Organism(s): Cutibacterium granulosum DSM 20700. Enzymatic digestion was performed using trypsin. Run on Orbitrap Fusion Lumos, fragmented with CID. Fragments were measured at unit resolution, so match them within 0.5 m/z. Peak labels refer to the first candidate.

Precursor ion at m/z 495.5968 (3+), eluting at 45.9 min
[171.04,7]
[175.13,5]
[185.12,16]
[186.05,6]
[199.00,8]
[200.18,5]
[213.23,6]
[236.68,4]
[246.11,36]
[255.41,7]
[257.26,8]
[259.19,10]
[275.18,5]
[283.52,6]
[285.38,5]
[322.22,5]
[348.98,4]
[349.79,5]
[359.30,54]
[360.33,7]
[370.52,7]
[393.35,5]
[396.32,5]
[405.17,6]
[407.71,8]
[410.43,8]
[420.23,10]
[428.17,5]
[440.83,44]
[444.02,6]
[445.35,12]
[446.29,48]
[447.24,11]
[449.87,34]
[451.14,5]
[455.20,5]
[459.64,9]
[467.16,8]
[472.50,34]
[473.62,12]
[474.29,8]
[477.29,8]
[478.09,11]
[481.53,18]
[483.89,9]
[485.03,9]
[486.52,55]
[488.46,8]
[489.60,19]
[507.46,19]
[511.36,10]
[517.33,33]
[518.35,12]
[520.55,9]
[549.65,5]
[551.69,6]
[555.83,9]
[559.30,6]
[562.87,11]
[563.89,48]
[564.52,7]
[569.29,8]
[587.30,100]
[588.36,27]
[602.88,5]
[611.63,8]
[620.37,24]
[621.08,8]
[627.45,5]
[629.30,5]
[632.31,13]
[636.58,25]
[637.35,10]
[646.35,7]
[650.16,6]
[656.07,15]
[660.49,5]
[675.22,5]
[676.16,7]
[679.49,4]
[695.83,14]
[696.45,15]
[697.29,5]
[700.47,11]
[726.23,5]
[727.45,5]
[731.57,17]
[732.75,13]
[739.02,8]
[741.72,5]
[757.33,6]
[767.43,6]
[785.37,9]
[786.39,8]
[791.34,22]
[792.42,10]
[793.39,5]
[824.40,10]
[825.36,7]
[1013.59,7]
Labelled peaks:
mz,ion
175.13,y1
246.11,y2
359.30,y3
472.50,y4
587.30,y5
700.47,y6
185.12,b3++
349.79,b6++
785.37,b7
393.35,b7++
449.87,b8++
1013.59,b9
507.46,b9++
563.89,b10++
620.37,b11++
656.07,b12++
440.83,b8-H2O++
360.33,y3 isotope
473.62,y4 isotope
588.36,y5 isotope
Interpretation: DRPAEESLDLLAR
P(correct): 0.99
Mods: none
Mass error: +3.7 ppm
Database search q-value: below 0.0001